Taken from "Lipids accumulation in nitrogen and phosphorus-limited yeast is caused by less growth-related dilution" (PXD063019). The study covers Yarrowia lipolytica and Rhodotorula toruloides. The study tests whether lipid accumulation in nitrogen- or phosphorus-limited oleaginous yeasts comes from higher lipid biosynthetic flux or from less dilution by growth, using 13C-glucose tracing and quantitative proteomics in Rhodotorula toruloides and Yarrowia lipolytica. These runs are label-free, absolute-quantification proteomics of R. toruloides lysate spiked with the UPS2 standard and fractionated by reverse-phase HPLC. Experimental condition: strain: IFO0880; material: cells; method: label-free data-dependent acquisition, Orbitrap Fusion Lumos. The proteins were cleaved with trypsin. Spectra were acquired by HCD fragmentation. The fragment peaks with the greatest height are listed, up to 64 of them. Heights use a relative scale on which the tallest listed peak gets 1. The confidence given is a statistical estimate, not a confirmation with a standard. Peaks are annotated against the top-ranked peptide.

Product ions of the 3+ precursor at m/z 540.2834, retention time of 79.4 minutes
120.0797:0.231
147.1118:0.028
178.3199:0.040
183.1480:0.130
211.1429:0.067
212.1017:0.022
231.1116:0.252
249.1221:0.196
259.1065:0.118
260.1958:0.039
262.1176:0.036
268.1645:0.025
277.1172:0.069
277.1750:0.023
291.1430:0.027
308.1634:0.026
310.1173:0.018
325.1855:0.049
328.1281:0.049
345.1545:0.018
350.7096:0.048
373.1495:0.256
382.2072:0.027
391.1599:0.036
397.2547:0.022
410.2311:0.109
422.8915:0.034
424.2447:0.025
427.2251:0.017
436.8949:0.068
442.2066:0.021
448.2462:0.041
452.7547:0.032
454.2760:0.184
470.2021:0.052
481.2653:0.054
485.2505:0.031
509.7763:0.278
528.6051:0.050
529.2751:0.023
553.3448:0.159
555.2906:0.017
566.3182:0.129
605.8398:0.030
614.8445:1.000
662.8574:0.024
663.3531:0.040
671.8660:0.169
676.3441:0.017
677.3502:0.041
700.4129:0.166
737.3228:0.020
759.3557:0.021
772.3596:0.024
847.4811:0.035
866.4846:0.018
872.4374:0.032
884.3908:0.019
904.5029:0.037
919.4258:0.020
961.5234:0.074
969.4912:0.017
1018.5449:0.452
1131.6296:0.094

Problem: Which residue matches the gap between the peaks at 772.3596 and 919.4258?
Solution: With a residue mass of 147.0684, phenylalanine (F) matches the gap of 147.0662.

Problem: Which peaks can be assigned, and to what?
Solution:
614.8445: y12 2+
1018.5449: y10
509.7763: y10 2+
373.1495: b3-H2O
120.0797: imm F
249.1221: a2
454.2760: y4
671.8660: y13 2+
700.4129: y6
553.3448: y5
183.1480: internal-PL-CO
566.3182: y11 2+
259.1065: b2-H2O
410.2311: y12 3+
1131.6296: y11
961.5234: y9
277.1172: b2
211.1429: internal-PL
481.2653: y9 2+
470.2021: b4-H2O
325.1855: internal-NPL
350.7096: y6 2+
448.2462: y13 3+
663.3531: y13-NH3 2+
260.1958: y2
904.5029: y8
391.1599: b3
262.1176: internal-FN
847.4811: y7
452.7547: y8 2+
147.1118: y1
382.2072: internal-NPLG
424.2447: y7 2+
268.1645: internal-PLG
772.3596: b8
529.2751: internal-PLGGGF
277.1750: y5 2+
212.1017: internal-NP
397.2547: y3
919.4258: b9

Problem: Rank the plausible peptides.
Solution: EFNPLGGGFFVGHLK
Confidence in the match: 99%